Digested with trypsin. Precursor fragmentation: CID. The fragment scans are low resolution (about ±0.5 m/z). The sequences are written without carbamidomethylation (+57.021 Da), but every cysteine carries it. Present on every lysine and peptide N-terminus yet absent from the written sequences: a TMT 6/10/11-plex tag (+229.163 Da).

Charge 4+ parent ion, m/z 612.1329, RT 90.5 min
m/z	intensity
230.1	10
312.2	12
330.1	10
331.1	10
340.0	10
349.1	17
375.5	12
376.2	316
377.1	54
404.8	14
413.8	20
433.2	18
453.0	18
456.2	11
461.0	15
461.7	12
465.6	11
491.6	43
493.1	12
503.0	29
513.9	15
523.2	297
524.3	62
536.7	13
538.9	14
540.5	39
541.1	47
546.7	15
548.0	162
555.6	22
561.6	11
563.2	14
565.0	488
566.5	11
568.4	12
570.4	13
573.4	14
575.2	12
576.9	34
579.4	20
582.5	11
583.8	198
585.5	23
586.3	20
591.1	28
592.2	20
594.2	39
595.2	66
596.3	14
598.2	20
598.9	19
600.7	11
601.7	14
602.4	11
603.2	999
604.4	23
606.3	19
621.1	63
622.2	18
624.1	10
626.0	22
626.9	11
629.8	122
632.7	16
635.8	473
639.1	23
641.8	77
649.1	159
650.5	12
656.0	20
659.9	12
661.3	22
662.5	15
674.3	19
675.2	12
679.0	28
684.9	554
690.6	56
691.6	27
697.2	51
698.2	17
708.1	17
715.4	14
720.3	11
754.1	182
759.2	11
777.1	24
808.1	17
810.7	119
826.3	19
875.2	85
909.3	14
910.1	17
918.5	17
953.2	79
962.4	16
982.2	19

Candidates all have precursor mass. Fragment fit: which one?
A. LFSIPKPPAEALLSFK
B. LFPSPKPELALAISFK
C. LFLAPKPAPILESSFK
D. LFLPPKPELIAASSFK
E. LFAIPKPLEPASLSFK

LFLAPKPAPILESSFK, choice C.

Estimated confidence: very high
Matched peaks: 603.2 b3, 565.0 b6++, 376.2 y1, 523.2 y2, 754.1 b10++, 649.1 b8++, 810.7 b11++, 875.2 b12++, 524.3 y2 M+1, 377.1 y1 M+1, 604.4 b3 M+1, 413.8 y5++